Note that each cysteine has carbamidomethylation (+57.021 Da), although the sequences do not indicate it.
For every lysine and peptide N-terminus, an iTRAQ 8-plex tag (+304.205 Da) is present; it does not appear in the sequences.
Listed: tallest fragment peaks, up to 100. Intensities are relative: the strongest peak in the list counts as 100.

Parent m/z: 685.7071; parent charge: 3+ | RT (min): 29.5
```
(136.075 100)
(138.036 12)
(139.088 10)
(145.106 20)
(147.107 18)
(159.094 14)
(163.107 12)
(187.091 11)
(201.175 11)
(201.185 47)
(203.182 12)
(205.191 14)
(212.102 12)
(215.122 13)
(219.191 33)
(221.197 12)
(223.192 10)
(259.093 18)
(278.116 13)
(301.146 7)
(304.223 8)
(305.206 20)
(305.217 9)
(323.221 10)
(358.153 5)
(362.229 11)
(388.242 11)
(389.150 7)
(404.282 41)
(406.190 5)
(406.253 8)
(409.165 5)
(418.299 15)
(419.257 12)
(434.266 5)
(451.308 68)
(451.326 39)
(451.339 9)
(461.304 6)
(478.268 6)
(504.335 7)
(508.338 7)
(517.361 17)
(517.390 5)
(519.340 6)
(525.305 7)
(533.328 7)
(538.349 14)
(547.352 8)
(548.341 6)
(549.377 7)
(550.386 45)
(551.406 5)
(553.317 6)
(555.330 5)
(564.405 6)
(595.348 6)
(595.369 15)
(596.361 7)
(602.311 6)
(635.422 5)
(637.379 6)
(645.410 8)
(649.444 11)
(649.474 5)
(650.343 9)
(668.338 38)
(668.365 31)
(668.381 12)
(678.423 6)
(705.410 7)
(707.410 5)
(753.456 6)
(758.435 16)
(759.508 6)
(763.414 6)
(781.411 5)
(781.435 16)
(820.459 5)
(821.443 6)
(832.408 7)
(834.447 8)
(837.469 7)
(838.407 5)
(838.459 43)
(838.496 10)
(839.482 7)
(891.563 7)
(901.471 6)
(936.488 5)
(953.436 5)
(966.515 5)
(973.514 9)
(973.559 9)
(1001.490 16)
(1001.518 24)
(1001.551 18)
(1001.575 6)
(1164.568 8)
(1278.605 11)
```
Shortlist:
* TFDLGYYNQVVK - very strong, 99%
Modified residues: only the fixed ones
Formula: C82[13C]14H147N21[15N]2O26
Precursor mass error: -14.7 ppm
Matched intensity: 26%
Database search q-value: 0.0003
Residues the ladder does not order: F2-D3, N8-Q9
Assigned peaks: 136.08 = immonium Y, 406.25 = b1, 451.33 = y1, 550.39 = y2, 649.44 = y3, 650.34 = b3-H2O, 668.37 = b3, 781.44 = b4, 820.46 = b5-H2O, 838.46 = b5, 891.56 = y5, 1001.52 = b6, 1164.57 = b7

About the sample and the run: Source organism: Arachis hypogaea. iTRAQ-labelled peptides pooled, fractionated by high-pH (pH 9.8) reversed-phase HPLC on a Prominence system, fractions analysed on a TripleTOF 5600. Experimental condition: run type: fraction series; material: shell; extract: high-pH reversed-phase peptide fraction; itraq channels: mixed treatment conditions. The digest was prepared with trypsin. Instrument of acquisition: TripleTOF 5600.